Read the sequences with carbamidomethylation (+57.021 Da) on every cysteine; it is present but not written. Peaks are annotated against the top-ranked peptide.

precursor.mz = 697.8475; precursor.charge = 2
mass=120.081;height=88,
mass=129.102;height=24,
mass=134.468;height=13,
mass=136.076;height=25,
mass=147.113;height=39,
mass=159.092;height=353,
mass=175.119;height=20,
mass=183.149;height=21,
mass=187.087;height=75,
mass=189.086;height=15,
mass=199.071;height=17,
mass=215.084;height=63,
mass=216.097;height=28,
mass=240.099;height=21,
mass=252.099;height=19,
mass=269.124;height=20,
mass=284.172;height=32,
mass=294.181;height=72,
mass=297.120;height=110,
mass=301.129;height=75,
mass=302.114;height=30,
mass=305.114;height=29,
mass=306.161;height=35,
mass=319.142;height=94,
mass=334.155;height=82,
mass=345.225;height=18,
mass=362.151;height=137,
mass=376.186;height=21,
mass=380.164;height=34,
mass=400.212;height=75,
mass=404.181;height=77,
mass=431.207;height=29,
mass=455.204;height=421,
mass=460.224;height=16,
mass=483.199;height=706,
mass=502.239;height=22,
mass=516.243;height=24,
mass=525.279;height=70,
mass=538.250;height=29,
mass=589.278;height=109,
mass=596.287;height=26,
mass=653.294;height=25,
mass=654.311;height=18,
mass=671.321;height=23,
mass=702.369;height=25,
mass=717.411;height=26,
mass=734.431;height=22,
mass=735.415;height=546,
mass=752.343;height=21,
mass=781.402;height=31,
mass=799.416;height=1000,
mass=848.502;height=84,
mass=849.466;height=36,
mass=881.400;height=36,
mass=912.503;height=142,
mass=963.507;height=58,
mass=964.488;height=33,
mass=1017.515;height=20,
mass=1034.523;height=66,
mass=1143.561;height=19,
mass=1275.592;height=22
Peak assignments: 129.10 -> y1-H2O, 147.11 -> y1, 159.09 -> Imm-W, 240.10 -> b3, 269.12 -> a4, 284.17 -> y2, 297.12 -> b4, 301.13 -> internal GGW, 400.21 -> y7²⁺, 431.21 -> y3, 455.20 -> a5, 483.20 -> b5, 502.24 -> y4, 525.28 -> y5-CH4SO, 589.28 -> y5, 596.29 -> b6, 702.37 -> y6, 735.42 -> y7-CH4SO, 781.40 -> y7-H2O, 799.42 -> y7, 848.50 -> y8-CH4SO, 912.50 -> y8, 964.49 -> b10
Candidate sequences:
1) (pyro)-QAGGWLPISAM(ox)HK (secure, 99%)
Modified residues: cyclisation to pyroglutamate on the N-terminus and oxidation on M11
Elemental formula: C63H95N17O17S
Theoretical neutral mass: 1393.6813 Da
Precursor mass error: -0.6 ppm
Backbone bonds with an ion: 10 of 12
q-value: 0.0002
Source protein: NADH dehydrogenase [ubiquinone] flavoprotein 2, mitochondrial-like (LOC113497892, A0A7E5VZG6)
Protein positions: 82-94
Measured neutral mass: 1393.680 Da

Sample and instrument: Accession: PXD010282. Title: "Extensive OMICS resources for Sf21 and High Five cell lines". Organisms in this study: Spodoptera frugiperda and Trichoplusia ni. Sample details: strain: High Five; material: cells; extract: tryptic peptides, high pH reversed-phase prefractionated; method: MaxQuant Andromeda peak list, HCD FTMS. Proteins were subjected to digestion with trypsin. Fragments with a clear isotope pattern were recalculated as singly charged ions.